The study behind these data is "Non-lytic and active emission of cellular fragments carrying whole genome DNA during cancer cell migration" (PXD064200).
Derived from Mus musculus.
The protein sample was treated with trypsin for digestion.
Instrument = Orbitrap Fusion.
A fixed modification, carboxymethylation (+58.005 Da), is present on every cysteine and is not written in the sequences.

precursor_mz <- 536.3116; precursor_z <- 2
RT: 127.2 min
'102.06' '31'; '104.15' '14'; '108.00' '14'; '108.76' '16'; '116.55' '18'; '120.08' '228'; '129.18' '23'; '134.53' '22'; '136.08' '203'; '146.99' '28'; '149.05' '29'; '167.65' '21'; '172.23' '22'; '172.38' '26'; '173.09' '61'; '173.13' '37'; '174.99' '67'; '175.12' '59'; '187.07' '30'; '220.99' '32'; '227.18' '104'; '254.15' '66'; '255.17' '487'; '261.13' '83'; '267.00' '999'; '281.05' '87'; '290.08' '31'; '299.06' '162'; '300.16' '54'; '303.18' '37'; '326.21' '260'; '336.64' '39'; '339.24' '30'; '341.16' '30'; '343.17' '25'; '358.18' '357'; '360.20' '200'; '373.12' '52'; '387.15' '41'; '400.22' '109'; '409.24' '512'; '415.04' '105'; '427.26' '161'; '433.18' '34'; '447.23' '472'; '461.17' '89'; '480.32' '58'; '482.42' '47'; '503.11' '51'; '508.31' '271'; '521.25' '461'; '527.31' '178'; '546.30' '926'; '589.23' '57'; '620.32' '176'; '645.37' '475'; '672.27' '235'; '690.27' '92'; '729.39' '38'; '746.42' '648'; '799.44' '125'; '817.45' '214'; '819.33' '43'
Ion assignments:
- 173.09: internal AT
- 175.12: y1
- 227.18: a2
- 255.17: b2
- 303.18: y2
- 326.21: b3
- 343.17: y3-NH3
- 360.20: y3
- 400.22: y8-H2O^2
- 409.24: b4-H2O
- 427.26: b4
- 447.23: y4
- 508.31: b5-H2O
- 527.31: prec-H2O^2
- 546.30: y5
- 645.37: y6
- 729.39: y7-NH3
- 746.42: y7
- 799.44: y8-H2O
- 817.45: y8
Putative peptide: (fo)-LLATVVSGQR - 0.90
Modified residues: formylation on the N-terminus
Calculated mass: 1070.6084 Da
Precursor mass error: +0.2 ppm
Bond coverage: 8 of 9
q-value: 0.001
Order taken from the database: L1-L2